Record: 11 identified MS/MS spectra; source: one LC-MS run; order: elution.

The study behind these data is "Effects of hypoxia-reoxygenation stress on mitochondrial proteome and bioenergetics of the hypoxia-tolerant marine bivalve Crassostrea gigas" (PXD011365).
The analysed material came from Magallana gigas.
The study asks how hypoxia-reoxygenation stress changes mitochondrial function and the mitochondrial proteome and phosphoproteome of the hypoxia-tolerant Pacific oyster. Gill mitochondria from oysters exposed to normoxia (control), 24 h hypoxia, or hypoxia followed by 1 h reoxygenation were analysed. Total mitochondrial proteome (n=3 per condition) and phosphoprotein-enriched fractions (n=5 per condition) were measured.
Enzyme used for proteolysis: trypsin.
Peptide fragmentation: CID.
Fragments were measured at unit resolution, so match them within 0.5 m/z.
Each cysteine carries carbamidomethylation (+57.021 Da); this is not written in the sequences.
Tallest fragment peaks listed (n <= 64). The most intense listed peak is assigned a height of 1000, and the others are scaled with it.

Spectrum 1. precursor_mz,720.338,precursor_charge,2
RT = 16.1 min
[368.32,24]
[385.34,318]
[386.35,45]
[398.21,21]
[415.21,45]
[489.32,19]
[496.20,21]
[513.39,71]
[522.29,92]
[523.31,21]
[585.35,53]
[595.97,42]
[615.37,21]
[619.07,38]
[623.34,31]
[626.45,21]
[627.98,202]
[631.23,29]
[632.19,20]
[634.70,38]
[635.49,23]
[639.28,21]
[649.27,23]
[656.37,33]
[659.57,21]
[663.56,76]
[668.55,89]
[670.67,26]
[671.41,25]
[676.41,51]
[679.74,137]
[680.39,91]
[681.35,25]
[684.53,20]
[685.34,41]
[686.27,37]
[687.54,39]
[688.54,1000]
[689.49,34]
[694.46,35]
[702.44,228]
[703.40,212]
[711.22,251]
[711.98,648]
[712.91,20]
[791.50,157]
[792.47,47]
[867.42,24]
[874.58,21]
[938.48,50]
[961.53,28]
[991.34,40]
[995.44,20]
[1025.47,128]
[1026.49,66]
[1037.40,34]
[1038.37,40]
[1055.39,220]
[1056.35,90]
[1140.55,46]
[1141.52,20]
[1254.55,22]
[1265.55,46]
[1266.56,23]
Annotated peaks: y3 +PIR (385.34); y4 +H (522.29); y5 +T (623.34); y7 +AP (791.50); y8 +M(ox) (938.48); y9 +S (1025.47); y9²⁺ (513.39); y10 +D (1140.55); y11 +N (1254.55); y11²⁺ (627.98); b4 (415.21); b6 +SM(ox) (649.27); b10 (1055.39); b12 +PI (1265.55); y6-H2O (702.44); b4-NH3 (398.21); b6-H2O (631.23); b10-H2O (1037.40); b10-NH3 (1038.37); precursor-H2O²⁺ (711.22); y3+i (386.35); y4+i (523.31); y7+i (792.47); y9+i (1026.49); b10+i (1056.35); y10+i (1141.52); b12+i (1266.56)
Candidate: NANDSM(ox)APTHPIR (prob. 99%)
Chemical formula: C58H94N20O21S | Explained intensity: 43% | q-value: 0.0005

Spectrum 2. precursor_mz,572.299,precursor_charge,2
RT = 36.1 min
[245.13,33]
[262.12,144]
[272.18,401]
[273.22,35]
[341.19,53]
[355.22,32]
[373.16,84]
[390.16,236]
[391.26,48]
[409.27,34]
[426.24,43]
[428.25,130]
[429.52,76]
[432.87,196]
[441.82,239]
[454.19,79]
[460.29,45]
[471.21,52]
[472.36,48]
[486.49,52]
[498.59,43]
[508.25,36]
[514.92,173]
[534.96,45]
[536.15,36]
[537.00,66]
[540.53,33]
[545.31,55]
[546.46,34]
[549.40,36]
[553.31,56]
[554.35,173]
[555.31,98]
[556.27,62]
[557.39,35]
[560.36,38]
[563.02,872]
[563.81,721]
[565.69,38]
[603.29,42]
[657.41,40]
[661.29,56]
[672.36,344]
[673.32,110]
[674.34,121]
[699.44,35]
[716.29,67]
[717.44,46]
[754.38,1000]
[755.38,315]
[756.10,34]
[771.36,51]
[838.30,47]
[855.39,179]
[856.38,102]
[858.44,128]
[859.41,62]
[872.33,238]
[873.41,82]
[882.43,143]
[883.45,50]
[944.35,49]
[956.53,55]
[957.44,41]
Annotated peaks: y2 +PR (272.18); y4 +GV (428.25); y6 +TQ (657.41); y7 +P (754.38); y8 +Q (882.43); y8²⁺ (441.82); b2 +FN (262.12); b3 +Q (390.16); b6 +PTQ (716.29); b8 +GV (872.33); y8-H2O²⁺ (432.87); b2-NH3 (245.13); b3-NH3 (373.16); b8-NH3 (855.39); precursor-H2O²⁺ (563.02); b3+i (391.26); y7+i (755.38); b8-NH3+i (856.38); b8+i (873.41); y8+i (883.45)
Candidate: FNQPTQGVPR (prob. 99%)
Chemical formula: C50H78N16O15 | Explained intensity: 56% | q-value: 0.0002

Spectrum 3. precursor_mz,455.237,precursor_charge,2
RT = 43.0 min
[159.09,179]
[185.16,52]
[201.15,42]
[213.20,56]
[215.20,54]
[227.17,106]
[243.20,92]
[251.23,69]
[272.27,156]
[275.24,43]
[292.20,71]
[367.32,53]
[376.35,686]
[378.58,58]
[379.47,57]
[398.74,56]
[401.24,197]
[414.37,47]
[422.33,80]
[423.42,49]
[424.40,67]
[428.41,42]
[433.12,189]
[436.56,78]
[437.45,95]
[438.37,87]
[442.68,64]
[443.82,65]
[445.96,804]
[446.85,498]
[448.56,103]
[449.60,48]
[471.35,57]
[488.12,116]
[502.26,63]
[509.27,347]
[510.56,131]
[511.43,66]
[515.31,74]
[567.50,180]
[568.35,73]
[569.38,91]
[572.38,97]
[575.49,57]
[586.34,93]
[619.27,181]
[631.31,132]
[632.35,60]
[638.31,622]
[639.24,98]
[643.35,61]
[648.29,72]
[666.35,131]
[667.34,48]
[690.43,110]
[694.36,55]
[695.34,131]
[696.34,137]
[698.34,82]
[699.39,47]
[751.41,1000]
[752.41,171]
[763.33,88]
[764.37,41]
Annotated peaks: y2 +QK (275.24); y3 +F (422.33); y4 +S (509.27); y5 +E (638.31); y6 +L (751.41); y6²⁺ (376.35); b2 +SA (159.09); b3 +L (272.27); b4 +E (401.24); b5 +S (488.12); b7 +FQ (763.33); precursor-H2O²⁺ (445.96); y5+i (639.24); y6+i (752.41); b7+i (764.37)
Candidate: SALESFQK (prob. 99%)
Chemical formula: C40H64N10O14 | Explained intensity: 51% | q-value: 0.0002

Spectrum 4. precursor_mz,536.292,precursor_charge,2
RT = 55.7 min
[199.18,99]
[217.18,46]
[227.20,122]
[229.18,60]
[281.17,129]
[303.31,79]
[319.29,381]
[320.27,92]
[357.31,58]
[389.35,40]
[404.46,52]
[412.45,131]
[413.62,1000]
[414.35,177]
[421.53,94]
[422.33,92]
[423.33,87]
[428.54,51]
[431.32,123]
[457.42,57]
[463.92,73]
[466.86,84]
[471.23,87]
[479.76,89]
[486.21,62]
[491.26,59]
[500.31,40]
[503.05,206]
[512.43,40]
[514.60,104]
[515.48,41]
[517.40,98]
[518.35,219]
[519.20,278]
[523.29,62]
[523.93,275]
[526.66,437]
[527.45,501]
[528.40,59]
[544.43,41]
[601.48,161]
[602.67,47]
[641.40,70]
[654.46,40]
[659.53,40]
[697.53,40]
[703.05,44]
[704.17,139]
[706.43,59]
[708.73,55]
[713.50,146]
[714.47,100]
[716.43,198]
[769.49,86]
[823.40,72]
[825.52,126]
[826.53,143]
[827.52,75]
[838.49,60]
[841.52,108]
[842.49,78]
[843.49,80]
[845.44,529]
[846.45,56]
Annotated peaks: y2 +QR (303.31); y3 +Q (431.32); y4 +L (544.43); y5 +G (601.48); y6 +D (716.43); y7 +E (845.44); y8²⁺ +L (479.76); b2 +LL (227.20); b4 +ED (471.23); b6 +GL (641.40); b7 +Q (769.49); a2 (199.18); a5 (500.31); y3-NH3 or y7-H2O²⁺ (414.35); precursor-H2O²⁺ (527.45); y5+i (602.67); y7+i (846.45)
Candidate: LLEDGLQQR (prob. 99%)
Chemical formula: C45H78N14O16 | Explained intensity: 30% | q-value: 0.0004

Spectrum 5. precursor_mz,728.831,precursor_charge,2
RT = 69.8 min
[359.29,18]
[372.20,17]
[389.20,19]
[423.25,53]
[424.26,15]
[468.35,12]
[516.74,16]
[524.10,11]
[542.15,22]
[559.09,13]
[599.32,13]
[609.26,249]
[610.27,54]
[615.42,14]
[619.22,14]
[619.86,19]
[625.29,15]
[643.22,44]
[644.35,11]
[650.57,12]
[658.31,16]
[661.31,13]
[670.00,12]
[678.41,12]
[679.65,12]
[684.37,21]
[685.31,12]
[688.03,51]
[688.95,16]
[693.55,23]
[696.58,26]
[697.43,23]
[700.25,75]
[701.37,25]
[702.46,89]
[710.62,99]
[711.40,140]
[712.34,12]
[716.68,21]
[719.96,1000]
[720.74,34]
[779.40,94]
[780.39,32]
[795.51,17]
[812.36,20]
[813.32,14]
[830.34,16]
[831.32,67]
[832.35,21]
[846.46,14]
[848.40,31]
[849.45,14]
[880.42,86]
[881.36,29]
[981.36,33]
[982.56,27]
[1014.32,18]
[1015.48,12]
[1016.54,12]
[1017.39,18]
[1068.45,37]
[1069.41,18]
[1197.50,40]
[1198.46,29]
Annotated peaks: y3 +TM(ox)R (423.25); y4 +W (609.26); y6 +GI (779.40); y7 +T (880.42); y8 +T (981.36); y9 +S (1068.45); y10 +E (1197.50); b8 (848.40); b8-NH3 (831.32); precursor-H2O²⁺ (719.96); y3+i (424.26); y4+i (610.27); y6+i (780.39); b8-NH3+i (832.35); b8+i (849.45); y7+i (881.36); y9+i (1069.41); y10+i (1198.46)
Candidate: QMESTTGIWTM(ox)R (prob. 99%)
Chemical formula: C60H97N17O21S2 | Explained intensity: 62% | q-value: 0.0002

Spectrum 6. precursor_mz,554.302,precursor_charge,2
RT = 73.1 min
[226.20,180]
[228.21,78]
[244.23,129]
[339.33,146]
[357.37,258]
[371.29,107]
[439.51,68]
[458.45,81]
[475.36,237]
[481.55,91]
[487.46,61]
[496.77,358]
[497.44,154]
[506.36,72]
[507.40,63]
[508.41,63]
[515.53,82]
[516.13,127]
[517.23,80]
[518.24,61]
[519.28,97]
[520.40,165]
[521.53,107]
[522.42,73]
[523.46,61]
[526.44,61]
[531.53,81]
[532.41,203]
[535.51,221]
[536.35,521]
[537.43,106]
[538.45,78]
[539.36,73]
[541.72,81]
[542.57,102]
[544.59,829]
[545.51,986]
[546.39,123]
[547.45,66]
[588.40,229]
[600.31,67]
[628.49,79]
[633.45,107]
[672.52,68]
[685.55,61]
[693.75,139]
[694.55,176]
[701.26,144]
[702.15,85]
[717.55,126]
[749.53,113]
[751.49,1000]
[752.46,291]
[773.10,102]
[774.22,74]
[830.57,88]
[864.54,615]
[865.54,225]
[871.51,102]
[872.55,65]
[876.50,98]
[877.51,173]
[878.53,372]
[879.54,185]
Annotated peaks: y3 +WNR (475.36); y4 +L (588.40); y5 +Y (751.49); y6 +I (864.54); y7²⁺ +K (496.77); b2 +DK (244.23); b3 +I (357.37); b4 +Y (520.40); b5 +L (633.45); b2-H2O (226.20); b3-H2O (339.33); precursor-H2O²⁺ (545.51); y5+i (752.46); y6+i (865.54)
Candidate: DKIYLWNR (prob. 98%)
Chemical formula: C52H78N14O13 | Explained intensity: 44% | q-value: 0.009

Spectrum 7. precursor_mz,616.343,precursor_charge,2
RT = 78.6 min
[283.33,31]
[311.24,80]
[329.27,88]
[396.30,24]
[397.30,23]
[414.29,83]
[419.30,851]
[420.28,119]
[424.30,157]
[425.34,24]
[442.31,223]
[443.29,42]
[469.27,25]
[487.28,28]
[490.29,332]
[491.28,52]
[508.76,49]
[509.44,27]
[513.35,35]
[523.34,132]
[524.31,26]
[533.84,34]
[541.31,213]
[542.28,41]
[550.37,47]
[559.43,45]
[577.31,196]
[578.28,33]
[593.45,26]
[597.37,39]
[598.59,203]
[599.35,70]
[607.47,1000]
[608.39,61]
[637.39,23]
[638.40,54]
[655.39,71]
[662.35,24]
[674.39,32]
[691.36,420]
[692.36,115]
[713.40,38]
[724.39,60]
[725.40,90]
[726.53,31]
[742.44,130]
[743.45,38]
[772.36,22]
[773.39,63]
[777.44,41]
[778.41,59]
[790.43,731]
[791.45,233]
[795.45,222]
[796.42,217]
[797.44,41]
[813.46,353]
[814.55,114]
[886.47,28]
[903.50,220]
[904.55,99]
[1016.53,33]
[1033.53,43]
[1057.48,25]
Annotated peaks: y3 +PFR (419.30); y4 +A (490.29); y5 +S (577.31); y6 +N (691.36); y7 +V (790.43); y8 +I (903.50); y9 +L (1016.53); b4 (329.27); b5 +I (442.31); b6 +V (541.31); b7 +N (655.39); b8 +S (742.44); b9 +A (813.46); b11 +PF (1057.48); y6-NH3 (674.39); y7-H2O (772.36); y7-NH3 (773.39); y8-NH3 (886.47); b4-H2O (311.24); b5-H2O (424.30); b6-H2O (523.34); b7-H2O (637.39); b7-NH3 (638.40); b8-H2O (724.39); b8-NH3 (725.40); b9-H2O (795.45); a5 (414.29); a6 (513.35); precursor-H2O²⁺ (607.47); y3+i (420.28); b5-H2O+i (425.34); b5+i (443.29); y4+i (491.28); b6-H2O+i (524.31); b6+i (542.28); y5+i (578.28); y6+i (692.36); b8-NH3+i (726.53); b8+i (743.45); y7+i (791.45); b9+i (814.55); y8+i (904.55)
Candidate: GGTLIVNSAPFR (prob. 99%)
Chemical formula: C55H90N16O16 | Explained intensity: 85% | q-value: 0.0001

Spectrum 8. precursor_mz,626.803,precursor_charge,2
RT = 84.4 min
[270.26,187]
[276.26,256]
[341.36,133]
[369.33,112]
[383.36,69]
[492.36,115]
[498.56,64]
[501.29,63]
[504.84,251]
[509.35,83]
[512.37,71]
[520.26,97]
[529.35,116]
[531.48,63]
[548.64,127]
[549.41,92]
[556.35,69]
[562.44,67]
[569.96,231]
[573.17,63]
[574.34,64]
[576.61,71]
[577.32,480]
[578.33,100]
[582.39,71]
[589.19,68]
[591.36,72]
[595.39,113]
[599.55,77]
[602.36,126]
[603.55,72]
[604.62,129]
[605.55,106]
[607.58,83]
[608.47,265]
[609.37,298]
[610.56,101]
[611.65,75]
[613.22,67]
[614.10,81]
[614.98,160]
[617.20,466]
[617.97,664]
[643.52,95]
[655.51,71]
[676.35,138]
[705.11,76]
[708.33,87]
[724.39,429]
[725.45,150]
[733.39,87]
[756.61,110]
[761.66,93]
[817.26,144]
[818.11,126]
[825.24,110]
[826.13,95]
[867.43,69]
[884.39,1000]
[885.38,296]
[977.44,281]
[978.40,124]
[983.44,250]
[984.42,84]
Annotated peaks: y2 +TR (276.26); y4 +ED (520.26); y5 +G (577.32); y6 +F (724.39); y7 +C (884.39); y8 +V (983.44); y8²⁺ (492.36); b3 +VGL (270.26); b4 +V (369.33); b5 +C (529.35); b6 +F (676.35); b7 +G (733.39); b9 +ED (977.44); y7-NH3 (867.43); a4 (341.36); a5 (501.29); precursor-H2O²⁺ (617.97); y5+i (578.33); y6+i (725.45); y7+i (885.38); b9+i (978.40); y8+i (984.42)
Candidate: VGLVCFGEDTR (prob. 99%)
Chemical formula: C53H85N15O18S | Explained intensity: 52% | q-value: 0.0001

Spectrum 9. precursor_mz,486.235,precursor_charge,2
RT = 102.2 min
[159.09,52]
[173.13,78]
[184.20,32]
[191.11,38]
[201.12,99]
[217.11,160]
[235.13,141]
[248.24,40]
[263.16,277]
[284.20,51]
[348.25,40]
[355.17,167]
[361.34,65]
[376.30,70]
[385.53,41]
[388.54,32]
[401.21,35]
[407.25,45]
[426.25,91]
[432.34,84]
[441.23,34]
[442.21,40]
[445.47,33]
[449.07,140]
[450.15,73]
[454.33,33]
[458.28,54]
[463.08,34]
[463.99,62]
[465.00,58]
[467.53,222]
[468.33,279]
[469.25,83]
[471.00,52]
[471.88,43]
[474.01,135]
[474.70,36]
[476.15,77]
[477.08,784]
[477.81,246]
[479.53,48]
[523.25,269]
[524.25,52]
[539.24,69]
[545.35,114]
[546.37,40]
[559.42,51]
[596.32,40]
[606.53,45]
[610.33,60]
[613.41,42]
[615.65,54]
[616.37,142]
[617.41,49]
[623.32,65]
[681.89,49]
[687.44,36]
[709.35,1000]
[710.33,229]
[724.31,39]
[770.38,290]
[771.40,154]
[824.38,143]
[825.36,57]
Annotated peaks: y2 +TK (248.24); y3 +Q (376.30); y4 +F (523.25); y5 +W (709.35); y5²⁺ (355.17); y6 +D (824.38); b2 +FD (263.16); b3 +W (449.07); b4 +F (596.32); b5 +Q (724.31); b6 +T (825.36); a2 (235.13); precursor-H2O²⁺ (477.08); W immonium (159.09); y4+i (524.25); y5+i (710.33)
Candidate: FDWFQTK (prob. 99%)
Chemical formula: C48H62N10O12 | Explained intensity: 48% | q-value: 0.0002

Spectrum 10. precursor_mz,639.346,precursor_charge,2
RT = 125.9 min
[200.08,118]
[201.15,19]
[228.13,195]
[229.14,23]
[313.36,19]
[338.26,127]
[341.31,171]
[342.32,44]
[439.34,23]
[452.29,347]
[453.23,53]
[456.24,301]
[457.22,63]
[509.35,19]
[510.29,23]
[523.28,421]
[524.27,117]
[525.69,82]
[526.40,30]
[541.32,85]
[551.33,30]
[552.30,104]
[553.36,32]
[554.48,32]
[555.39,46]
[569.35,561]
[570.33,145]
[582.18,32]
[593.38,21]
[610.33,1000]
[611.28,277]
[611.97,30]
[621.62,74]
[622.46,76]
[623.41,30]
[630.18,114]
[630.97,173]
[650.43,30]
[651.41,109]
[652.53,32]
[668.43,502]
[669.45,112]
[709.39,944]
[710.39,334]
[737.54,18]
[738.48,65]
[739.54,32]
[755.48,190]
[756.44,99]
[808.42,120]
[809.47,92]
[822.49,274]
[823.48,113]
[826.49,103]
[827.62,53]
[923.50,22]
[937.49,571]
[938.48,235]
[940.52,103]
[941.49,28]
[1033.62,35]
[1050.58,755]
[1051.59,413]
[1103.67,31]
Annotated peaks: y2 +YR (338.26); y3 +N (452.29); y4 +A (523.28); y5 +S (610.33); y6 +V (709.39); y7 +I (822.49); y8 +D (937.49); y9 +L (1050.58); b2 +NI (228.13); b3 +L (341.31); b4 +D (456.24); b5 +I (569.35); b6 +V (668.43); b7 +S (755.48); b8 +A (826.49); b9 +N (940.52); b10 +Y (1103.67); y5-NH3 (593.38); y9-NH3 (1033.62); b4-NH3 (439.34); b5-H2O (551.33); b5-NH3 (552.30); b6-H2O (650.43); b6-NH3 (651.41); b7-H2O (737.54); b7-NH3 (738.48); b8-H2O (808.42); b9-NH3 (923.50); a2 (200.08); a3 (313.36); a5 (541.32); precursor-H2O²⁺ (630.18); y3+i (453.23); b4+i (457.22); y4+i (524.27); b5-NH3+i (553.36); b5+i (570.33); y5+i (611.28); b6-NH3+i (652.53); b6+i (669.45); y6+i (710.39); b7-NH3+i (739.54); b7+i (756.44); y7+i (823.48); b8+i (827.62); y8+i (938.48); b9+i (941.49); y9+i (1051.59)
Candidate: NILDIVSANYR (prob. 99%)
Chemical formula: C56H92N16O18 | Explained intensity: 92% | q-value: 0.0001

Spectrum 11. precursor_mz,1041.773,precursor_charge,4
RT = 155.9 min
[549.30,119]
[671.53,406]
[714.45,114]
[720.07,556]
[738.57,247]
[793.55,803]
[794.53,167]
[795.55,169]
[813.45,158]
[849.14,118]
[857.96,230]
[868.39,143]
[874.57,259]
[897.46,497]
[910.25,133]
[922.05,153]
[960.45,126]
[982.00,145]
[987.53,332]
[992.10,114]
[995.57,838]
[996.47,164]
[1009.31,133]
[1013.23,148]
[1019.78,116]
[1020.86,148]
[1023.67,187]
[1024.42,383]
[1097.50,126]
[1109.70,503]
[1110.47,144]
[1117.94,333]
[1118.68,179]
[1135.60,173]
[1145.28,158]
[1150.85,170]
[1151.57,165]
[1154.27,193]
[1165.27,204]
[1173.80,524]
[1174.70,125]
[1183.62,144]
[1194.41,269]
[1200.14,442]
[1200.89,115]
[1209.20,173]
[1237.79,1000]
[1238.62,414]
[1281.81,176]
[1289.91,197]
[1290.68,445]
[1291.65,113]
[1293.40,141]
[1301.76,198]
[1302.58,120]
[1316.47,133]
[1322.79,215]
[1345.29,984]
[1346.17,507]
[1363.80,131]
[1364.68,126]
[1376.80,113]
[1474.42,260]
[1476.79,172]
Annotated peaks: y11²⁺ (671.53); y12²⁺ +P (720.07); y13²⁺ +F (793.55); y14²⁺ +E (857.96); y15²⁺ +Q (922.05); y16²⁺ +F (995.57); y18²⁺ +EV (1109.70); y19²⁺ +Q (1173.80); y20²⁺ +A (1209.20); y21²⁺ +G (1237.79); y22²⁺ +Q (1301.76); y22³⁺ (868.39); y23²⁺ +S (1345.29); y23³⁺ (897.46); y26³⁺ +GNV (987.53); y30³⁺ (1117.94); b7 (714.45); b8 +V (813.45); b9 +F (960.45); b11 +TG (1118.68); b14 +SGN (1376.80); b19²⁺ (910.25); b26²⁺ (1363.80); b6-H2O (549.30); b8-H2O (795.55); y32³⁺ or y20-H2O²⁺ (1200.14)
Candidate: SIGPLVFVFTGSGNVSQGAQEVFQEFPHEYIEPESLPK (prob. 99%)
Chemical formula: C192H283N45O59 | Explained intensity: 56% | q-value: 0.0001